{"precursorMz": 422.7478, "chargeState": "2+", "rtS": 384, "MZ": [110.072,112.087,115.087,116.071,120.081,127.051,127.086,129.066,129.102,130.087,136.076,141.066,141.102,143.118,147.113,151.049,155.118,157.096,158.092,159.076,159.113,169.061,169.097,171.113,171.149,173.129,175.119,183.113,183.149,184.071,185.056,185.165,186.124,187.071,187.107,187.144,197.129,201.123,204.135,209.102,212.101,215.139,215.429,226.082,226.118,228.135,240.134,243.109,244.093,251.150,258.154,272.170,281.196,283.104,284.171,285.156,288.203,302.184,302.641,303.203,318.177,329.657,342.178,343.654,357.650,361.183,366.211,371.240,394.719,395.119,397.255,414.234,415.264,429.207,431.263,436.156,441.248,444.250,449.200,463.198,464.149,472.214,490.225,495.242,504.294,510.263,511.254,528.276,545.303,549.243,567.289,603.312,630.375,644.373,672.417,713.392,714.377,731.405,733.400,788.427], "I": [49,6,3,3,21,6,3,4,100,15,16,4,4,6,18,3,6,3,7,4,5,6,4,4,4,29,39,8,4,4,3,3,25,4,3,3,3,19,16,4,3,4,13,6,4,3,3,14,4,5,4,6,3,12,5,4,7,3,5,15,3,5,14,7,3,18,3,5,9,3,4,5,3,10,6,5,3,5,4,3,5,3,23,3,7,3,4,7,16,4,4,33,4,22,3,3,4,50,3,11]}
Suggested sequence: ISVNQVGK 0.99
Modifications: none
Elemental formula: C36H65N11O12
Mass error: -0.4 ppm
Share of listed intensity explained: 43%
From protein: Tripeptidyl-peptidase 2 (LOC100840642, I1ICD4)
Protein positions: 612-619
Protein's organism: Brachypodium distachyon
Order taken from the database: none
Peak annotations:
ion	m/z
y_1	147.113
y_2	204.135
y_3	303.203
y_4	431.263
y_5	545.303
y_6	644.373
y_7	731.405
b_2	201.123
b_4	414.234
y_1-H2O	129.102
y_1-NH3	130.087
y_2-H2O	186.124
y_2-NH3	187.107
y_5-NH3	528.276
y_7-H2O	713.392
y_7-NH3	714.377
b_2-H2O	183.113
a_2	173.129
internal QVG	285.156
internal VNQ	342.178
internal SVNQ	429.207
internal VNQV	441.248

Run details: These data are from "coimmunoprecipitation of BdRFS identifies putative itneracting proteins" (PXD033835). The biological source of the sample is Brachypodium distachyon. The study looks for proteins that interact with the Brachypodium distachyon Regulator of Stress and Flowering protein (BdRFS) in healthy leaf tissue. An N-terminally His-SUMO-tagged BdRFS, truncated by its first 45 residues to make it soluble, was used as bait for co-immunoprecipitation, and the eluted proteins were identified by LC-MS/MS. Experimental condition: material: leaf; health: healthy; extract: co-immunoprecipitation eluate, in-gel trypsin digest. Cleavage enzyme: trypsin. Measured on Q Exactive HF (HCD).